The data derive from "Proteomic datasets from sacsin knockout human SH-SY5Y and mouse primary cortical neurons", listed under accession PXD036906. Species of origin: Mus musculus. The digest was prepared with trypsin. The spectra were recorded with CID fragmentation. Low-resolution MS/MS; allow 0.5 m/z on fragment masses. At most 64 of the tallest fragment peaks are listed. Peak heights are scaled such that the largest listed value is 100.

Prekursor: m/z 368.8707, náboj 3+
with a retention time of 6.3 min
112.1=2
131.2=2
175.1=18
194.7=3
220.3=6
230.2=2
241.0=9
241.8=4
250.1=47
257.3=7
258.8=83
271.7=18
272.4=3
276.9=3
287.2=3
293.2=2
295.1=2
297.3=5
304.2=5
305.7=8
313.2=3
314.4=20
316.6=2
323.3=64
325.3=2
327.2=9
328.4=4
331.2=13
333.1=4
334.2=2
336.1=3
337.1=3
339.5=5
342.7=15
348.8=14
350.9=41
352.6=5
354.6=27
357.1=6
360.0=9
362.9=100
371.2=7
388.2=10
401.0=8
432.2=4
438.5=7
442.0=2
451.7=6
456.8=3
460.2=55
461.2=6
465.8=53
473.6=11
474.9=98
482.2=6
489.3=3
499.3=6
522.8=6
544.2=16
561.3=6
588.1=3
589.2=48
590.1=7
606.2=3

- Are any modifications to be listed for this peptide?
  Yes: a TMT 6/10/11-plex tag on the N-terminus.

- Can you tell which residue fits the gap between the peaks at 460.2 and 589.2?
  The observed gap, 129.0, agrees with the residue mass of glutamate (E), 129.0.

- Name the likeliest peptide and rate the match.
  {"[+229.1629]-TEEQGRR": "95%"}

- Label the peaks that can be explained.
  - y1, 175.1
- y4 2+, 258.8
- y2-H2O, 313.2
- y5 2+, 323.3
- y2 or b1, 331.2
- prec-H2O 3+, 362.9
- y3-NH3, 371.2
- y3, 388.2
- a2, 432.2
- b2, 460.2
- b2 isotope, 461.2
- b6 2+, 465.8
- a3, 561.3
- b3, 589.2
- b3 isotope, 590.1

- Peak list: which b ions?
  b2, b3 and b6.

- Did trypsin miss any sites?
  Yes, 1: after R6.